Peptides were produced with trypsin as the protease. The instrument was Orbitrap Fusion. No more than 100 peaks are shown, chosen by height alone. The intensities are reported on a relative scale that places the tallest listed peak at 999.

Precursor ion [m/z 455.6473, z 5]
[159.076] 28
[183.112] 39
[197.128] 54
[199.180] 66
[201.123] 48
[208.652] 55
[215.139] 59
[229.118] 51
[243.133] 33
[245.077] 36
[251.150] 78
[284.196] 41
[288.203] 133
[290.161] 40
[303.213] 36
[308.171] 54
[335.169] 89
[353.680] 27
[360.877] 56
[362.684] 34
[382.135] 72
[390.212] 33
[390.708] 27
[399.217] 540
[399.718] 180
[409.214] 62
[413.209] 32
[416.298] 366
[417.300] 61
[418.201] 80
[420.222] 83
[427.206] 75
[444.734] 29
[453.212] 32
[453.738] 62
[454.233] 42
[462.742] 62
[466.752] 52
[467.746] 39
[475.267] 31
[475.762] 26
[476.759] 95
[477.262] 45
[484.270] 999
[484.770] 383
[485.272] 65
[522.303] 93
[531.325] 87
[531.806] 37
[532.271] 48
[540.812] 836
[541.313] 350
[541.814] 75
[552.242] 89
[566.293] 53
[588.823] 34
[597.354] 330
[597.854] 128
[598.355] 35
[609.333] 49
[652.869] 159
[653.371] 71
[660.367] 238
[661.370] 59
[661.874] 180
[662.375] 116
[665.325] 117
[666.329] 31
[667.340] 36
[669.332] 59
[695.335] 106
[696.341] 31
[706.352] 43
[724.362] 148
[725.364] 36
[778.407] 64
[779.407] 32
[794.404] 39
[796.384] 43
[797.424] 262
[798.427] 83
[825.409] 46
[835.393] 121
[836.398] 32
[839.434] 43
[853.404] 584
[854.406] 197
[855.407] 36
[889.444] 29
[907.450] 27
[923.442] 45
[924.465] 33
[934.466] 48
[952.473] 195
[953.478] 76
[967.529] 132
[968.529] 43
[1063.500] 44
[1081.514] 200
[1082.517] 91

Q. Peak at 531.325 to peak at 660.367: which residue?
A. The spacing comes out at 129.042. That corresponds to glutamate (E), residue mass 129.043.

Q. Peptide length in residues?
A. Peptide length = 20 residues.

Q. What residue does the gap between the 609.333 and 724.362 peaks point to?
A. Observed difference: 115.029. Matching residue: aspartate (D). Residue mass: 115.027.

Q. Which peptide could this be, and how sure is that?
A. GTLHLSDEVEIIGIHEDIRK
Confidence: 99%

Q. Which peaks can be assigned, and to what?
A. 159.08 [b2], 183.11 [int LS-H2O], 197.13 [int TL-H2O], 201.12 [int LS], 208.65 [y3++], 215.14 [int TL], 229.12 [int EV], 243.13 [int EI], 245.08 [int DE], 251.15 [int LH], 284.20 [int IIG], 303.21 [y2], 308.17 [int GIH], 353.68 [b7-H2O++], 360.88 [y9+++], 362.68 [b7++], 382.14 [int HED], 390.21 [y6-H2O++], 390.71 [y6-NH3++], 399.22 [y6++], 399.72 [y6++ isotope], 409.21 [b4], 416.30 [y3], 417.30 [y3 isotope], 418.20 [b8-H2O++], 427.21 [b8++], 453.21 [int HLSD], 475.27 [y8-H2O++], 484.27 [y8++], 484.77 [y8++ isotope], 485.27 [y8++ 2nd isotope], 522.30 [b5], 531.33 [y4], 531.81 [y9-H2O++], 540.81 [y9++], 541.31 [y9++ isotope], 541.81 [y9++ 2nd isotope], 597.35 [y10++], 597.85 [y10++ isotope], 598.36 [y10++ 2nd isotope], 609.33 [b6], 652.87 [y11-H2O++], 653.37 [y11-H2O++ isotope], 660.37 [y5], 661.37 [y5 isotope], 661.87 [y11++], 662.38 [y11++ isotope], 706.35 [b7-H2O], 724.36 [b7], 725.36 [b7 isotope], 797.42 [y6], 798.43 [y6 isotope], 825.41 [a8], 835.39 [b8-H2O], 836.40 [b8-H2O isotope], 853.40 [b8], 854.41 [b8 isotope], 855.41 [b8 2nd isotope], 934.47 [b9-H2O], 952.47 [b9], 953.48 [b9 isotope], 967.53 [y8], 968.53 [y8 isotope], 1063.50 [b10-H2O], 1081.51 [b10], 1082.52 [b10 isotope]

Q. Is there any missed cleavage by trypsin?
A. Total missed: 1 (after R19).